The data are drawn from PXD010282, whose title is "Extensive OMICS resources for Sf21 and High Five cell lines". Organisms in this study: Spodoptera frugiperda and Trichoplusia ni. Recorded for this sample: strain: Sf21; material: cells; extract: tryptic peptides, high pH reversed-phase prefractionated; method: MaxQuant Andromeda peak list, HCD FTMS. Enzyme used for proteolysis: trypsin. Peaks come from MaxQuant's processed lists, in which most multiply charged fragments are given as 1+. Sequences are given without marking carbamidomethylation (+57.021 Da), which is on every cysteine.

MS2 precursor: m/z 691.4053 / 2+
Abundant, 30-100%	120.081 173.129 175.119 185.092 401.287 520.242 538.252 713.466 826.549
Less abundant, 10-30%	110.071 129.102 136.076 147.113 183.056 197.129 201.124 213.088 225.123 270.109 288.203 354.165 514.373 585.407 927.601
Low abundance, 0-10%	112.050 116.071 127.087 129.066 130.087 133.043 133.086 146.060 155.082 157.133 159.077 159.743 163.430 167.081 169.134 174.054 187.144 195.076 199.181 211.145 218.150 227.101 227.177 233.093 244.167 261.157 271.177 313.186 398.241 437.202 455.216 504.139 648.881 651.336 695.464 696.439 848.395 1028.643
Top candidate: [Gln->pyro-Glu]-QLETTIQAILIR (99%)
Formula: C62H108N16O19
Calculated mass: 1380.7977 Da
Precursor mass error: -1.2 ppm
Bond coverage: 10 of 11
Organism: Spodoptera frugiperda
Residues whose order the peaks leave open: Q1-L2
Assigned peaks: y1 = 175.12, y2 = 288.20, y3 = 401.29, y4 = 514.37, y5 = 585.41, y6 = 713.47, y7 = 826.55, y8 = 927.60, y9 = 1028.64, b2 = 225.12, b3 = 354.17, b4 = 455.22, y2-NH3 = 271.18, y6-NH3 = 696.44, b4-H2O = 437.20, b5-H2O = 538.25, b6-H2O = 651.34, a2 = 197.13, internal IL-CO = 199.18, internal IL = 227.18, internal IQA = 313.19